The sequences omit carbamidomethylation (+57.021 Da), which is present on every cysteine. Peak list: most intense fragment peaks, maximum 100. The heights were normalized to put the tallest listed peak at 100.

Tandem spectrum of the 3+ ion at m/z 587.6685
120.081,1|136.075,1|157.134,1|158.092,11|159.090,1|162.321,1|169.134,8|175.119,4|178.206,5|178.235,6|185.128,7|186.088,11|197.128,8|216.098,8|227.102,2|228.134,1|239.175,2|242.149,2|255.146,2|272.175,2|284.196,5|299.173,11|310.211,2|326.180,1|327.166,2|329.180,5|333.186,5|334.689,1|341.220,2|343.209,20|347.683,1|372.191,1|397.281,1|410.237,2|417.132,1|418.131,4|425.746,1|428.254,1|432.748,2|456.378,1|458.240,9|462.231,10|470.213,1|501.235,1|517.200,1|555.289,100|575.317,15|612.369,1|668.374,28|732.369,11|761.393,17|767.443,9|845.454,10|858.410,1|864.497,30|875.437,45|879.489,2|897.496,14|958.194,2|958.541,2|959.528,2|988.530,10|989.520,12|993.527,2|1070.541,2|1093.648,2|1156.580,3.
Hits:
1) LAVIQSGVEPVLPDAPR - 0.99
PTMs: none; Theoretical neutral mass: 1759.9832 Da; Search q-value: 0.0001; From protein: Hemolin (LOC113508005, A0A7E5X0Q0); Position in protein: 994-1010; Species: Trichoplusia ni; Measured neutral mass: 1759.984 Da; Residues the ladder does not order: L1-A2, Q5-S6, G7-V8
Interpreted peaks: a(2) 157.134, y(1)-NH3 158.092, int PV-CO 169.134, y(1) 175.119, b(2) 185.128, int PV 197.128, int QS 216.098, int EP 227.102, int IQ 242.149, y(2)-NH3 255.146, y(2) 272.175, b(3) 284.196, int PVL 310.211, y(3)-NH3 326.180, int IQS 329.180, y(6)(2+) 334.689, int VIQ 341.220, y(3) 343.209, b(4) 397.281, y(8)(2+) 432.748, y(4) 458.240, y(5) 555.289, y(11)(2+) 575.317, b(6) 612.369, y(6) 668.374, y(7) 767.443, y(8) 864.497, b(9)-H2O 879.489, b(9) 897.496, y(9) 993.527

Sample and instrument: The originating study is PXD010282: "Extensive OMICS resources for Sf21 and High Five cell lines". The study's record names Spodoptera frugiperda and Trichoplusia ni. Sample details: strain: High Five; material: cells; extract: tryptic peptides, high pH reversed-phase prefractionated; method: MaxQuant Andromeda peak list, HCD FTMS. enzyme=trypsin. Fragment m/z values are singly charged equivalents where a charge could be assigned, and as recorded otherwise.